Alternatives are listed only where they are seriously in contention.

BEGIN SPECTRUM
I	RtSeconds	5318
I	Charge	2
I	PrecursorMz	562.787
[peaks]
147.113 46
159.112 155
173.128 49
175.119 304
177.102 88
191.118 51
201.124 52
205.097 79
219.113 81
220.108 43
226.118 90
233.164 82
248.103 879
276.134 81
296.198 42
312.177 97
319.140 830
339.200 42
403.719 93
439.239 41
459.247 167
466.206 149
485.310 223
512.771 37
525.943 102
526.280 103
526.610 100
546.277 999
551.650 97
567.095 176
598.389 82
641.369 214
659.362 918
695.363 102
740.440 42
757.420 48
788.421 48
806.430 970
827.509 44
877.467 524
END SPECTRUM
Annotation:
internal-IS-CO 173.128
y1 175.119
internal-FA-CO 191.118
internal-IS 201.124
internal-FA 219.113
a2 220.108
b2 248.103
y2 312.177
b3 319.140
y6^2 403.719
y7^2 439.239
y3 459.247
b4 466.206
y8^2 512.771
y4 546.277
y5 659.362
y6-H2O 788.421
y6 806.430
y7 877.467
Candidate peptides:
- (carb)-GFAFISFHR: 0.99
PTMs: carbamylation on the N-terminus
Species: Homo sapiens
Order taken from the database: none

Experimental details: Species: Homo sapiens. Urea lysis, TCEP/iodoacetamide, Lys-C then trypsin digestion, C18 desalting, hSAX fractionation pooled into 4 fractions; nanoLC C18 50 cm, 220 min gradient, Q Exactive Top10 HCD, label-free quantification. The sample: strain: NB4; material: cells; medium: RPMI-1640; method: label-free nanoLC-MS/MS, Q Exactive, Top10 HCD. Proteolysis: trypsin. The peptide ions were fragmented by HCD.